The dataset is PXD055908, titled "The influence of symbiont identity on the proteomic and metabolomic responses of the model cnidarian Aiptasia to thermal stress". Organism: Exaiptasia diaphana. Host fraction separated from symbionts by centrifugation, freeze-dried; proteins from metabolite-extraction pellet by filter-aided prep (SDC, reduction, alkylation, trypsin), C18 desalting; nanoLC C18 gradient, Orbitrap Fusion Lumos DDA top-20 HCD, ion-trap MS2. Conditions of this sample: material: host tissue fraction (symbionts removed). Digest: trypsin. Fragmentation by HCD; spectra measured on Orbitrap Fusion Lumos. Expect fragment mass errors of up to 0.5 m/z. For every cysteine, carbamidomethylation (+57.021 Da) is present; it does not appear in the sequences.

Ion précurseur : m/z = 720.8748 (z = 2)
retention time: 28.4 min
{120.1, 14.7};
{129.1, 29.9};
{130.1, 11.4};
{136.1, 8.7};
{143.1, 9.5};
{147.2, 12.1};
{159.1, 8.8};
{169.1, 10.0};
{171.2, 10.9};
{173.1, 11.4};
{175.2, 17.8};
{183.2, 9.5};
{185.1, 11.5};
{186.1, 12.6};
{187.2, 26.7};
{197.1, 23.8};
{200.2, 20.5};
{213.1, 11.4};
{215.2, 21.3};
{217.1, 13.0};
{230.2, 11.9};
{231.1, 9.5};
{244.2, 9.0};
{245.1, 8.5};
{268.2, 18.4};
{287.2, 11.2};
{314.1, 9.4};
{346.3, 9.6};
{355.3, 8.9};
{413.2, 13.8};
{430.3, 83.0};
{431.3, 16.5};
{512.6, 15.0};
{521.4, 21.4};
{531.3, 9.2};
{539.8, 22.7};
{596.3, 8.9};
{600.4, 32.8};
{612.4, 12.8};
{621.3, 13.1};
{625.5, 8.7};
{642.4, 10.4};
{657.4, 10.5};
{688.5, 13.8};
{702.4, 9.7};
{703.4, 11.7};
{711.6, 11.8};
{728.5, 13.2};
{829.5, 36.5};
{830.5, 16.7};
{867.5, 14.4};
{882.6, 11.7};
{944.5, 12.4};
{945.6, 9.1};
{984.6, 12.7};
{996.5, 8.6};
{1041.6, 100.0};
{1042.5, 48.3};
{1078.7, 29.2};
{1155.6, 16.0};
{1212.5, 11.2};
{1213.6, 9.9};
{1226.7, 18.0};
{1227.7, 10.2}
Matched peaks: 175.2 -> y1 | 187.2 -> a2 | 197.1 -> b2-H2O | 215.2 -> b2 | 268.2 -> b3-H2O | 413.2 -> y4-NH3 | 430.3 -> y4 | 431.3 -> y4 13C | 521.4 -> y10++ | 600.4 -> y6 | 612.4 -> b6 | 728.5 -> y7 | 829.5 -> y8 | 830.5 -> y8 13C | 944.5 -> y9 | 945.6 -> y9 13C | 1041.6 -> y10 | 1042.5 -> y10 13C | 1155.6 -> y11 | 1226.7 -> y12 | 1227.7 -> y12 13C
Putative peptide: ITANPDTQGIPTGR (near certain, 99%)
PTMs: none
Calculated mass: 1439.7369 Da
Error: -1.3 ppm
Explained intensity: 52%
Bonds covered: 9 of 13
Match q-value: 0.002
Species: Exaiptasia diaphana
Measured neutral mass: 1439.735 Da